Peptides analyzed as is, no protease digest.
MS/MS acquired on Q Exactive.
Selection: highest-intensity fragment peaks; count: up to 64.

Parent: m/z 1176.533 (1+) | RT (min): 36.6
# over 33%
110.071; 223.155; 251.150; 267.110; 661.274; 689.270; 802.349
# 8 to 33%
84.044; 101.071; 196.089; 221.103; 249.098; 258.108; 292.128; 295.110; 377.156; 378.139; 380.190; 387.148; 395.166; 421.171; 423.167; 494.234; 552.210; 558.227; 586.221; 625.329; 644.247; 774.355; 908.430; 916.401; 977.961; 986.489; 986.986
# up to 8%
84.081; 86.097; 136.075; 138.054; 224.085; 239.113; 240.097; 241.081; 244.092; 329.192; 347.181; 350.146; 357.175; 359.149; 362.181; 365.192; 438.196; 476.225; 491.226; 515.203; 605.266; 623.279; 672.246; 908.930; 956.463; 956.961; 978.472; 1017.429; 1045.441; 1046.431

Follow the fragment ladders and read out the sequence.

For precursor m/z 1176.533 and charge 1+: neutral mass 1175.526 Da.

The b series is read from the N-terminus and starts from a proton (1.007):
b2 295.110: +294.103 = a gap consistent with F + M(+15.99), or M + Y
b3 423.167: +128.057 = Q
b4 552.210: +129.043 = E
b5 689.270: +137.060 = H
b6 802.349: +113.079 = L/I
b7 916.401: +114.052 = N
b8 1045.441: +129.040 = E
The last b ion falls 113.08 short of MH+ minus water, which corresponds to L/I

The steps fix [294.103 Da]QEHLNEL, where a mass stands for residues that they leave open. Leu and Ile weigh the same, so both are written L.

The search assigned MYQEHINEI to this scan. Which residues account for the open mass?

MY accounts for the 294.103 gap (calc. 294.104).
Total: 1175.528 Da calculated, 1175.526 Da from the precursor.

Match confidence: 99%
Fragment assignments:
b5	689.270
a5	661.274
Imm-H	110.071
b6	802.349
b4	552.210
b3	423.167
Imm-Q	101.071
a6	774.355
int(QEH)	395.166
y5	625.329
int(EHI)	380.190
int(EHIN)	494.234
b7	916.401
int(QEH-H2O)	377.156
Imm-E-H2O	84.044
b2	295.110
int(YQE)	421.171
int(YQEH)	558.227
b8	1045.441
int(HIN)	365.192
Imm-Y	136.075
b5-NH3	672.246
Imm-L/I	86.097
int(EHI-H2O)	362.181
y3-H2O	357.175